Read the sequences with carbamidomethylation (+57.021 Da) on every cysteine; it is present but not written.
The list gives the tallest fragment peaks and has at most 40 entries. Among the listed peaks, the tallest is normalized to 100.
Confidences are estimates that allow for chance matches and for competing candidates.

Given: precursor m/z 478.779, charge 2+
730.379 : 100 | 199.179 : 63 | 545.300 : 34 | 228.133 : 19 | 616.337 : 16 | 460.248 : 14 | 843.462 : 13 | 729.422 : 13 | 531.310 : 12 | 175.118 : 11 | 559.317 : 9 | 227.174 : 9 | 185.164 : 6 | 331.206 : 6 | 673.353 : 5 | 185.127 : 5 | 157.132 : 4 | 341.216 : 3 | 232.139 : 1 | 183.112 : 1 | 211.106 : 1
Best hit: LIGNVEVGR (50%); alternatively LLGNVEVGR (50%)
The sequence fits with Ile and with Leu.
Precursor neutral mass: 955.543 Da
Marked peaks (best match):
175.118  y1+
199.179  a2+
227.174  b2+
232.139  y2+
331.206  y3+
460.248  y4+
559.317  y5+
673.353  y6+
730.379  y7+
843.462  y8+

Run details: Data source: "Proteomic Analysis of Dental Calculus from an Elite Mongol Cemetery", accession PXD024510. Conditions of this sample: organism: Homo sapiens; material: dental calculus (archaeological); extract: SP3 protein extraction, trypsin digest. Digestion of the proteins employed trypsin. Recorded on Q Exactive.